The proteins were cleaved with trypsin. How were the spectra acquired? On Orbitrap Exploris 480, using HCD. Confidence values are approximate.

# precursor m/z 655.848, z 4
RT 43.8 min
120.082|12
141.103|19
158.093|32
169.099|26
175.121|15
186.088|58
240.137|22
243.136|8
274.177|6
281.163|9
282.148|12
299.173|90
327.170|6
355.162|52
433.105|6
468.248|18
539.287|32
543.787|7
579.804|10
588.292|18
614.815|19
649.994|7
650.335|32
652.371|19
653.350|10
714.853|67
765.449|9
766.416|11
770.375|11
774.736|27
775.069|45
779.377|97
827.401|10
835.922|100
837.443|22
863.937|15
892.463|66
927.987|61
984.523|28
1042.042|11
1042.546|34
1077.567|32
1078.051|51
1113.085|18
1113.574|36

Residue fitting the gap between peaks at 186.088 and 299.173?
Delta = 113.085; match: leucine or isoleucine (L/I) (residue mass 113.084).

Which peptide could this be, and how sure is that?
NAIPAADLAIIEEAAANIRDFHER [99%]

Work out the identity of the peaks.
175.121 y1, 588.292 y4, 614.815 y10^2+, 650.335 y11^2+, 714.853 y12^2+, 779.377 y13^2+, 835.922 y14^2+, 892.463 y15^2+, 927.987 y16^2+, 984.523 y17^2+, 1042.042 y18^2+, 1077.567 y19^2+, 1113.085 y20^2+, 774.736 y21^3+, 186.088 b2, 299.173 b3, 766.416 b8, 837.443 b9, 770.375 y13-H2O^2+, 827.401 y14-NH3^2+, 281.163 b3-H2O, 282.148 b3-NH3, 158.093 a2, 141.103 int PA-CO, 169.099 int PA, 240.137 int PAA, 243.136 int IE, 355.162 int PAAD, 468.248 int PAADL, 539.287 int PAADLA, 120.082 imm. F, 775.069 y21^3+ 13C

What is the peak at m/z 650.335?
At m/z 650.335: y11^2+, corresponding to the last 11 residues (AAANIRDFHER), charge 2+.

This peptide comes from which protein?
Histidinol dehydrogenase (hisD, A0A4P6HKZ9, Solidesulfovibrio carbinolicus), residues 79 to 102.

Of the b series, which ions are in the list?
b2, b3, b8 and b9.

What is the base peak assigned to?
At m/z 835.922 the ion is y14^2+, which denotes the last 14 residues (IEEAAANIRDFHER), charge 2+.